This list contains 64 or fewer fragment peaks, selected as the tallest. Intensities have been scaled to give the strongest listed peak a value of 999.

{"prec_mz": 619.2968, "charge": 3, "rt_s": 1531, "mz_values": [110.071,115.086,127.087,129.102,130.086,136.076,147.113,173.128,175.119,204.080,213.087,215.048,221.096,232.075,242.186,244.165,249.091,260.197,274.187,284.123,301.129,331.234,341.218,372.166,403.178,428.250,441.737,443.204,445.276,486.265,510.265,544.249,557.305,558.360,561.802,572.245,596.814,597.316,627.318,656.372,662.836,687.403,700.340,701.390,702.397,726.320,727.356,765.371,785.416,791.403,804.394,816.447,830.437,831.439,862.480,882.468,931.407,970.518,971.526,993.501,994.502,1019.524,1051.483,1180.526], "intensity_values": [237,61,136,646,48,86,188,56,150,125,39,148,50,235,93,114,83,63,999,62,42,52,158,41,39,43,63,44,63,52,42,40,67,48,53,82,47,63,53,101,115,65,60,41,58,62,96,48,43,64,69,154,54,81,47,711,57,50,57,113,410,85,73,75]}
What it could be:
1. [Carbamyl]-AC[Carbamidomethyl]KEAAYHPEVAPDVR (0.90)
2. AC[Carbamidomethyl]K[Carbamyl]EAAYHPEVAPDVR (0.05)
Share of listed intensity explained: 43% | Cleavages seen: 12 of 15 | From protein: Talin-1 (TLN1, Q9Y490) | Neutral mass: 1854.869 Da
Fragment ions for the leading candidate: 110.071: imm(H), 136.076: imm(Y), 175.119: y1, 213.087: internal PD, 274.187: y2, 284.123: internal APD, 301.129: internal YH, 372.166: internal AYH, 403.178: b3, 441.737: y8^2, 443.204: internal AAYH, 486.265: y4, 510.265: y9^2, 557.305: y5, 627.318: y11^2, 656.372: y6, 662.836: y12^2, 727.356: y13^2, 785.416: y7, 791.403: y14^2, 882.468: y8, 1019.524: y9

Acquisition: The sample material stems from Homo sapiens. Recorded for this sample: clinical group: histologically normal; time: adult; material: CD4+ T cells; extract: SDS-PAGE gel protein fractionation; method: gel fractionation, LTQ Orbitrap Velos; fraction: 37. Digest: trypsin. Fragmented using HCD.